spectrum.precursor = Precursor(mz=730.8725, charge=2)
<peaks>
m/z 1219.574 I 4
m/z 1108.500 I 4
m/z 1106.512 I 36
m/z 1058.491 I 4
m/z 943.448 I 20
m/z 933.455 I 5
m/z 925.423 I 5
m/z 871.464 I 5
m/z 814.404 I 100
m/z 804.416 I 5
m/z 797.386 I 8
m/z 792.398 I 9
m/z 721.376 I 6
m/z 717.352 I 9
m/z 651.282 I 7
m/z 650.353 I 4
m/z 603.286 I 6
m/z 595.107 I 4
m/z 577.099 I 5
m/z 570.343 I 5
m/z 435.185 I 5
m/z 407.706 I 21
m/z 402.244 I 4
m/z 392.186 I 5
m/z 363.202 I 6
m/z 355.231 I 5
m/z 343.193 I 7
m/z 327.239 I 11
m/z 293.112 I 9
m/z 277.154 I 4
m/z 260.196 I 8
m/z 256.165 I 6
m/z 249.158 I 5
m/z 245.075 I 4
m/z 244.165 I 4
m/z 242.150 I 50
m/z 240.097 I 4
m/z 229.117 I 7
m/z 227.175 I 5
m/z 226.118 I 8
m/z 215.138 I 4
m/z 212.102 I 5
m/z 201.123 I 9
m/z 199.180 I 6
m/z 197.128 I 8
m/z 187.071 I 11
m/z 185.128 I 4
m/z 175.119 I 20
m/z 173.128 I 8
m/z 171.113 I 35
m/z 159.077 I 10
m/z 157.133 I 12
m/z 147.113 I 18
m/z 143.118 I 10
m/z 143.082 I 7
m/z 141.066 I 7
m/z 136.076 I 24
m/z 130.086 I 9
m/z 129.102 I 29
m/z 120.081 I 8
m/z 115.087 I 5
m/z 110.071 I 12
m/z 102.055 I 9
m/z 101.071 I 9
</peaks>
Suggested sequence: VAAIYEPPQESTR
Confidence: confident, 99%
Elemental formula: C64H101N17O22 | Precursor error: -0.2 ppm | Matched intensity: 60% | Backbone bonds with an ion: 8 of 12 | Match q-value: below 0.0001 | Neutral mass: 1459.730 Da
Annotated peaks: {"immonium Q": 101.071, "immonium E": 102.055, "internal-AA-CO": 115.087, "immonium Y": 136.076, "internal-AA": 143.082, "a2": 143.118, "internal-AI-CO": 157.133, "b2": 171.113, "y1": 175.119, "internal-AI": 185.128, "internal-PQ": 226.118, "b3": 242.150, "internal-IY-CO": 249.158, "internal-AAI": 256.165, "internal-IY": 277.154, "internal-YE": 293.112, "a4": 327.239, "b4": 355.231, "y3": 363.202, "y7++": 407.706, "y6": 717.352, "y7": 814.404, "y8": 943.448, "y9": 1106.512}

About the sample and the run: Species: Drosophila melanogaster. The proteins had been digested by trypsin. Mass spectrometer: Q Exactive. Fragmentation method: HCD.